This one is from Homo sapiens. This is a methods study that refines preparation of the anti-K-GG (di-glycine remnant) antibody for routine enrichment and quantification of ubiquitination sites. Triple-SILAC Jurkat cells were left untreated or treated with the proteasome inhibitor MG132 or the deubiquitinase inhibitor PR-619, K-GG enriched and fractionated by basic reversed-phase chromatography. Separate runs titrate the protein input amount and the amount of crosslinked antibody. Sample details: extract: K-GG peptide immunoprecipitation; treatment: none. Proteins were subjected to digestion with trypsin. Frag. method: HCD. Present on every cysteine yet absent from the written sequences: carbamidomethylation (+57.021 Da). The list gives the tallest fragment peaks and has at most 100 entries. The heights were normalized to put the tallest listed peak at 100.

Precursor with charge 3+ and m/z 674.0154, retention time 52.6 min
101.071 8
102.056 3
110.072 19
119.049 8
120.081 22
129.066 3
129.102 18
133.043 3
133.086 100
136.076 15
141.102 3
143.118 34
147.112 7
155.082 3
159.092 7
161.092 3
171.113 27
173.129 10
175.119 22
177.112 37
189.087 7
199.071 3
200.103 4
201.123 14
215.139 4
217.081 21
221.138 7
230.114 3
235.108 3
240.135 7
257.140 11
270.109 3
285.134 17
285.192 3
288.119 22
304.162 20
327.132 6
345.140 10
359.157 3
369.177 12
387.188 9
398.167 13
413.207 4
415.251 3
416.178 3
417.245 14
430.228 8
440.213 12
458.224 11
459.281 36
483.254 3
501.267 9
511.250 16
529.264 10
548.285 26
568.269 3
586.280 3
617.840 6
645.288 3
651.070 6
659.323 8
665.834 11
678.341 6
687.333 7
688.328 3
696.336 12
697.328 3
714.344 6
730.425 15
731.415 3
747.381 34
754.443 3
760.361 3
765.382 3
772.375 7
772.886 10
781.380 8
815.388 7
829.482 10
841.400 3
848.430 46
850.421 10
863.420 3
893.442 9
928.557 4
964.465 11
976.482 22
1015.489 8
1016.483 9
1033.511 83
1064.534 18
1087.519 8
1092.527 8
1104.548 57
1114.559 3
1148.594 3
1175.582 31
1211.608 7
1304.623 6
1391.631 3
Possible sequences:
* LSRCLSKAAGQTAQMLER (prob. 90%)
PTMs: only the fixed ones; Chemical formula: C82H146N28O27S2; Error: -5.4 ppm; Share of listed intensity explained: 34%; Taxon: Homo sapiens; Observed mass: 2019.024 Da
Peak labels: Q immonium (101.071), E immonium (102.056), C(cam) immonium (133.043), a2 (173.129), y1 (175.119), int(AAG) (200.103), b2 (201.123), y2 (304.162), y3 (417.245), y4 (548.285), y5-NH3 (659.323), y6 (747.381), y7 (848.430), y8 (976.482), y9-NH3 (1016.483), y9 (1033.511), y10-NH3 (1087.519), y10 (1104.548), y11 (1175.582)